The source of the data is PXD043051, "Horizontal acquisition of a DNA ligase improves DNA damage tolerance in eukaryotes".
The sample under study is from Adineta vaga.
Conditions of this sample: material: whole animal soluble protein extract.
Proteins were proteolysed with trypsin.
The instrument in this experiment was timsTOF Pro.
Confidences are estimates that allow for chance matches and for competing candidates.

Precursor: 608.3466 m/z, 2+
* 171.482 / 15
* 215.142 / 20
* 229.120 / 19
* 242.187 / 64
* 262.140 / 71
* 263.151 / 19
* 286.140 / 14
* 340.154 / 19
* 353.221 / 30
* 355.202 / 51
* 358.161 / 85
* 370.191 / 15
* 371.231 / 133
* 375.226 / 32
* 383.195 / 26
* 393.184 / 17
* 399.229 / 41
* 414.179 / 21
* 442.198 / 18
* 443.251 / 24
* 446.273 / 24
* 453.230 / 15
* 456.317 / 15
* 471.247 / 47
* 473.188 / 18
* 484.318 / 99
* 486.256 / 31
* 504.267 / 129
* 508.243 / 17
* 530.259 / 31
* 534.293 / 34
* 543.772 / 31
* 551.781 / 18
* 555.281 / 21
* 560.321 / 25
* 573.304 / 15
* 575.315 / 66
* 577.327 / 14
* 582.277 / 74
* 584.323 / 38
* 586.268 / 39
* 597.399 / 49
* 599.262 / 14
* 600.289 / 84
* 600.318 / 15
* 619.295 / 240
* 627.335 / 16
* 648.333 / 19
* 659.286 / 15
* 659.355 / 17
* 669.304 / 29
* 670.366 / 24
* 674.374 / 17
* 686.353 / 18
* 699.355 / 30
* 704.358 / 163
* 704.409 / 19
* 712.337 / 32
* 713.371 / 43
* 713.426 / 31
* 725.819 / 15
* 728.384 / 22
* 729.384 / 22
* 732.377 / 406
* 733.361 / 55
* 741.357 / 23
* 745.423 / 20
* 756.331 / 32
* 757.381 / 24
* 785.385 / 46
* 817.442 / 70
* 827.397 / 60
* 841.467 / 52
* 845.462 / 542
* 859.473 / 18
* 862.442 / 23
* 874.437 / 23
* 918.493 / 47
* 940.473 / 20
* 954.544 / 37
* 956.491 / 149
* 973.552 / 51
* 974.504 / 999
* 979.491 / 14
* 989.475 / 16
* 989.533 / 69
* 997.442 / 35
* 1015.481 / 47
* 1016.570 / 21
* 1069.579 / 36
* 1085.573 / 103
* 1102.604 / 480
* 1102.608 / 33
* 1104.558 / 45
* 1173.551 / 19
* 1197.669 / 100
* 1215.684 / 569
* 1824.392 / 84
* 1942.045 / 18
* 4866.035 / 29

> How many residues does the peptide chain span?
10 amino acid residues.

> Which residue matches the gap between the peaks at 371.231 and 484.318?
Gap 113.087: leucine or isoleucine (L/I), residue mass 113.084.

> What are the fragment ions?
[(262.140, "y2 +DK"), (375.226, "y3 +L"), (504.267, "y4 +E"), (619.295, "y5 +D"), (732.377, "y6 +L"), (845.462, "y7 +I"), (974.504, "y8 +E"), (1102.604, "y9 +K"), (242.187, "b2 +LK"), (371.231, "b3 +E"), (484.318, "b4 +I"), (597.399, "b5 +L"), (841.467, "b7 +DE"), (954.544, "b8 +L"), (1069.579, "b9 +D"), (486.256, "y4-18"), (956.491, "y8-18"), (1085.573, "y9-17"), (353.221, "b3-18"), (456.317, "a4"), (1215.684, "prec"), (358.161, "int. LDE"), (471.247, "int. EILD"), (473.188, "int. DELD")]

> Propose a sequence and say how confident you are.
LKEILDELDK, probability 99%
Probable co-eluting peptide: IDATIEESLAR [z=2] - b2 229.120, y4 446.273, y5 575.315, y6 704.358, y7 817.442, y8 918.493, y9 989.533, y10 1104.558